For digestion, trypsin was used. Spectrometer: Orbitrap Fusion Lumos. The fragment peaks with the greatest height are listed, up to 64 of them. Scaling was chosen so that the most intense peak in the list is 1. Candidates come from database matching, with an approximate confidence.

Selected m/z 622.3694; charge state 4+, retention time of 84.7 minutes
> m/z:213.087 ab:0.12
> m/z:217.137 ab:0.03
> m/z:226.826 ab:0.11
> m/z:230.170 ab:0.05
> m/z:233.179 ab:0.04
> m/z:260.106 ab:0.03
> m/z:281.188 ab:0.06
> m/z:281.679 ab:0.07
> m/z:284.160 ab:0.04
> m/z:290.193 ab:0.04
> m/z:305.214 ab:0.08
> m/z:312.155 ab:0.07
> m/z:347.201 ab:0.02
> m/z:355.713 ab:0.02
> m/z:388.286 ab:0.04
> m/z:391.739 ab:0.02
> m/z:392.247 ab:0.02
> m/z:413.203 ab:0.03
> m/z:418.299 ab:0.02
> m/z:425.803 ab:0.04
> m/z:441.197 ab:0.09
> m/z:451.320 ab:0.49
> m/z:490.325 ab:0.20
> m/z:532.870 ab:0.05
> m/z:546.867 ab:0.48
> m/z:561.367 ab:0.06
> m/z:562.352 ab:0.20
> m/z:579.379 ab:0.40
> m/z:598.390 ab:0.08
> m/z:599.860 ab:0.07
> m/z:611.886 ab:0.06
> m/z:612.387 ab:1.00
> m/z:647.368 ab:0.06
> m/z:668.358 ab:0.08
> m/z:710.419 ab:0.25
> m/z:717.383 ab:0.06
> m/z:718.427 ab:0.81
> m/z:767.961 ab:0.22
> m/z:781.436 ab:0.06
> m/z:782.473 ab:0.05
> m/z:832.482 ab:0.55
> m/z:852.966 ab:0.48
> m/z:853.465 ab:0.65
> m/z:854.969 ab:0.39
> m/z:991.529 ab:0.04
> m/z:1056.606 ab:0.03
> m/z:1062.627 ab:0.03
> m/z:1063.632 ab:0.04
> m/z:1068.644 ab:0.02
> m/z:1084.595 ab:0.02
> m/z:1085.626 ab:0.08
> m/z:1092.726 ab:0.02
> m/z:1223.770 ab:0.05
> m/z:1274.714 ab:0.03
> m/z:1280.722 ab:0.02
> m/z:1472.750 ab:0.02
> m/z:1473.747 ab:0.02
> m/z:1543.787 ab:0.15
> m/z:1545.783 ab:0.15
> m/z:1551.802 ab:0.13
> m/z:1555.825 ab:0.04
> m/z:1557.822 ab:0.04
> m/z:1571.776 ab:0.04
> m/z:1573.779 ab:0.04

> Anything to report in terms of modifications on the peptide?
Yes, this peptide carries a TMTpro tag on the N-terminus, a TMTpro tag on K2 and a TMTpro tag on K13.

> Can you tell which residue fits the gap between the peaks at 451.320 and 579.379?
The match is glutamine (Q): gap 128.059, residue mass 128.059.

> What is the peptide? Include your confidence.
[TMTpro]-LK[TMTpro]ELMPDVELMQK[TMTpro]
P(correct): 99%
Alternatives: n/a

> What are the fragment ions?
451.320 [y1] | 579.379 [y2] | 290.193 [y2(2+)] | 710.419 [y3] | 355.713 [y3(2+)] | 418.299 [b1] | 425.803 [b2(2+)] | 490.325 [b3(2+)] | 1092.726 [b4] | 546.867 [b4(2+)] | 1223.770 [b5] | 612.387 [b5(2+)] | 718.427 [b7(2+)] | 767.961 [b8(2+)] | 832.482 [b9(2+)] | 561.367 [y2-H2O] | 562.352 [y2-NH3] | 281.679 [y2-NH3(2+)] | 347.201 [y3-NH3(2+)] | 213.087 [int PD] | 260.106 [int MQ] | 312.155 [int PDV] | 441.197 [int PDVE] | 305.214 [intact tag]

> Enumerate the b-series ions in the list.
b1, b2, b3, b4, b5, b7, b8 and b9.